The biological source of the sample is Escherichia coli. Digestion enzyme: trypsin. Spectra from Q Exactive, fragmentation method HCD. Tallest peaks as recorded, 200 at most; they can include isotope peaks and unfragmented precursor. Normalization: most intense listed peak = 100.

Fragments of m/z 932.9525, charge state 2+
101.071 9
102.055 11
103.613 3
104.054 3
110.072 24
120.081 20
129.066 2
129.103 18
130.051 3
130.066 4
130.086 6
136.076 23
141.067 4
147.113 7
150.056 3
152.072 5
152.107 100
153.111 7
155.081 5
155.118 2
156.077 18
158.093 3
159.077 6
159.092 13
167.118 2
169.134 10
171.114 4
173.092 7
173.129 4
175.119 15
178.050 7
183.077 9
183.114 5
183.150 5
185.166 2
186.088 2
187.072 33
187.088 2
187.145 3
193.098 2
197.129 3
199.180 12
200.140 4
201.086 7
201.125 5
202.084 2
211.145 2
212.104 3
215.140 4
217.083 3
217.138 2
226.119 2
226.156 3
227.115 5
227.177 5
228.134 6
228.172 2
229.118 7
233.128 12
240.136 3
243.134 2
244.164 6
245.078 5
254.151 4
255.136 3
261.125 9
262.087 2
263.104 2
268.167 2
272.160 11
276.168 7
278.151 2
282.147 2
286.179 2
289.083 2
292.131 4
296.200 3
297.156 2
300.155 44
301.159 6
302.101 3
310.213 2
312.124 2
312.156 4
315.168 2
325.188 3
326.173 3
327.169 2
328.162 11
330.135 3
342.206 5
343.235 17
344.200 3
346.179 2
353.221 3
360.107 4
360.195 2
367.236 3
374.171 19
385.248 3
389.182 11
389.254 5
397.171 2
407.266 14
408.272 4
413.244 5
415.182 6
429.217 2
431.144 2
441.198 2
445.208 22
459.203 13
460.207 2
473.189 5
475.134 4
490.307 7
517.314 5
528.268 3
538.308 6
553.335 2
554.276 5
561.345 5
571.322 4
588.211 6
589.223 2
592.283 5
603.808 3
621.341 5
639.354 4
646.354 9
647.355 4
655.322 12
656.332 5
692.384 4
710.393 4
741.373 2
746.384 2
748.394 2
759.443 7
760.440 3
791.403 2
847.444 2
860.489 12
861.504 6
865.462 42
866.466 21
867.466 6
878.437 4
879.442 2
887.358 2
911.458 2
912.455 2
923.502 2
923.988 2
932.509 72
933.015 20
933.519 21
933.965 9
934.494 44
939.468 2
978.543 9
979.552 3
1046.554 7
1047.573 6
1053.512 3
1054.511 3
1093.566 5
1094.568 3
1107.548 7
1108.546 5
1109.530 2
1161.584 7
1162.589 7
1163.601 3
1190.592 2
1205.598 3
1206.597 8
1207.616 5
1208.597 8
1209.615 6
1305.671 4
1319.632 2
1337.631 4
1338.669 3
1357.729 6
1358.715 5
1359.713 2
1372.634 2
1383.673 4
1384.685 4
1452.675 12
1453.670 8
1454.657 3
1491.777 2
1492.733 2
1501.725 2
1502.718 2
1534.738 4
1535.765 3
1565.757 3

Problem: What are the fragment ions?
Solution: 102.055 E immonium | 104.054 M immonium | 110.072 H immonium | 156.077 y1+ | 159.077 a2+ | 187.072 b2+ | 227.115 y2+ | 272.160 a3+ | 282.147 b3-H2O+ | 300.155 b3+ | 301.159 b3+ M+1 | 326.173 DLP internal | 328.162 y3+ | 342.206 IID internal | 360.107 DED internal | 385.248 a4+ | 407.266 PIK[Crotonyl] internal | 408.272 PIK[Crotonyl] internal M+1 | 413.244 b4+ | 429.217 K[Crotonyl]MT internal | 441.198 y4-H2O+ | 459.203 y4+ | 460.207 y4+ M+1 | 473.189 IDED internal | 475.134 DEDD internal | 528.268 b5+ | 538.308 PIK[Crotonyl]M internal | 639.354 PIK[Crotonyl]MT internal | 655.322 y5+ | 710.393 PIK[Crotonyl]MTA internal | 847.444 y7-H2O+ | 865.462 y7+ | 866.466 y7+ M+1 | 867.466 y7+ M+2 | 887.358 b8+ | 978.543 y8+ | 979.552 y8+ M+1 | 1093.566 y9+ | 1094.568 y9+ M+1 | 1190.592 y10-H2O+ | 1208.597 y10+ | 1319.632 y11-H2O+ | 1337.631 y11+ | 1452.675 y12+ | 1453.670 y12+ M+1 | 1565.757 y13+

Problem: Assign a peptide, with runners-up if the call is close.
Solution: GEIIDEDDLPIK[Crotonyl]MTAH
Confidence in the match: good

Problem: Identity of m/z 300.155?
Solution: The peak at m/z 300.155 is b3+: the first 3 residues (GEI), charge 1+.

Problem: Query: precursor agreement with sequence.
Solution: The calculated m/z comes out at 932.9535, for an error of -1.1 ppm.

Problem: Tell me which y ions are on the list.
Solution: y1, y2, y3, y4, y5, y7, y8, y9, y10, y11, y12 and y13.

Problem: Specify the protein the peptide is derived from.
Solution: Serine--tRNA ligase (serS, P0A8L3), residues 248 to 263.